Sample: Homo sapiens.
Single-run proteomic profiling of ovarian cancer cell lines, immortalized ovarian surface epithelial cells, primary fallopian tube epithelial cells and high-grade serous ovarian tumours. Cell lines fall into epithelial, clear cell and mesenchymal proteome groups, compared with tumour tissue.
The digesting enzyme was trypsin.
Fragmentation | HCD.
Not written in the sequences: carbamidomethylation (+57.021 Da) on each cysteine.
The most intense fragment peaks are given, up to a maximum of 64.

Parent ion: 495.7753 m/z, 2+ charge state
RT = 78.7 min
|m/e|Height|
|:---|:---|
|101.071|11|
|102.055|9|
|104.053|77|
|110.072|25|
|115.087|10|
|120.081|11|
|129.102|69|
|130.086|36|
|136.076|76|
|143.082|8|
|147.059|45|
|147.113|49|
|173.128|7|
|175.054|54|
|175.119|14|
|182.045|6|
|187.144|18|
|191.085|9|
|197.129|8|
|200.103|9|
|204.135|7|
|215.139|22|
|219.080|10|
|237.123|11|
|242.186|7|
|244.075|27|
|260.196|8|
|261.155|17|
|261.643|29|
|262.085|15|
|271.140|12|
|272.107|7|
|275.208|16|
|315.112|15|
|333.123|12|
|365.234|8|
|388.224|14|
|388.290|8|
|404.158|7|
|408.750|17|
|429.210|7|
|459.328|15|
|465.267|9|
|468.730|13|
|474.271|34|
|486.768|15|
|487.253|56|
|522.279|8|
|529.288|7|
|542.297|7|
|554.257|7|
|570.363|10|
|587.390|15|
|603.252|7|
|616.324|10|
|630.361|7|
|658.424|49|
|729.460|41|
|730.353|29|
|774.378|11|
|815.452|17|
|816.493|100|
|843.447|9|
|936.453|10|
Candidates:
1. (carb)-MSAAQALKK 0.99
Mods: carbamylation on the N-terminus
Chemical formula: C41H75N13O13S
Monoisotopic mass: 989.5328 Da
Precursor mass error: +3.3 ppm
Share of listed intensity explained: 58%
Bond coverage: 8 of 8
Source protein: Plectin (PLEC, Q15149)
Residues: 4505-4513
Organism: Homo sapiens
Order not fixed by the main ion series: none
Peak assignments:
Imm-Q: 101.071
Imm-M: 104.053
int(AA-CO): 115.087
y1-H2O: 129.102
y1-NH3: 130.086
int(AA): 143.082
a1: 147.059
y1: 147.113
b1: 175.054
int(AQ): 200.103
int(LK): 242.186
b2-H2O: 244.075
b2: 262.085
int(AAQ): 271.140
y2: 275.208
b3-H2O: 315.112
b3: 333.123
y7++: 365.234
y3: 388.290
b4: 404.158
y8++: 408.750
y4: 459.328
parent-H2O++: 486.768
y5-NH3: 570.363
y5: 587.390
b6: 603.252
y6: 658.424
y7: 729.460
y8: 816.493